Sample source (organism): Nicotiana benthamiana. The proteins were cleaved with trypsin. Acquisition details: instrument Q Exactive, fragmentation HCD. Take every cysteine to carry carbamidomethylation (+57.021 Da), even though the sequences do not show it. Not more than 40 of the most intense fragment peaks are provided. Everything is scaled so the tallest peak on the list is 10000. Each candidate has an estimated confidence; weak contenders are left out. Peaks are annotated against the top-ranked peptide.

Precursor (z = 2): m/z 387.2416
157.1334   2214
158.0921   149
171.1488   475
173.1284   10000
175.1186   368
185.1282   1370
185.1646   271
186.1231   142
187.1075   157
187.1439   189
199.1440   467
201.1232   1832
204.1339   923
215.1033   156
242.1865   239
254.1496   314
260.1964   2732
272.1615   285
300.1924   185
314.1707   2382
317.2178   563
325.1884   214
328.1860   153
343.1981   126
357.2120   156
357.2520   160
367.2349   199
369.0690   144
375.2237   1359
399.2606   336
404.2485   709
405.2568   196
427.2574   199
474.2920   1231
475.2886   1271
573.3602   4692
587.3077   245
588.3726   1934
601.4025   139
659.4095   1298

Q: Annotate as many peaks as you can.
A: 260.1964 y2 +LK, 375.2237 y3 +D, 474.2920 y4 +V, 573.3602 y5 +V, 201.1232 b2 +SI, 300.1924 b3 +V, 399.2606 b4 +V, 242.1865 y2-H2O, 357.2120 y3-H2O, 173.1284 a2, 171.1488 int. VV-CO, 187.1075 int. VD-CO, 199.1440 int. VV, 215.1033 int. VD, 314.1707 int. VVD, 328.1860 int. VDL, 427.2574 int. IVVD

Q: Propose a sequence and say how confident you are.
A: SIVVDLK (90%)

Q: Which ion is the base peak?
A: m/z 173.1284 is identified as a2, representing the first 2 residues (SI), charge 1+, minus CO.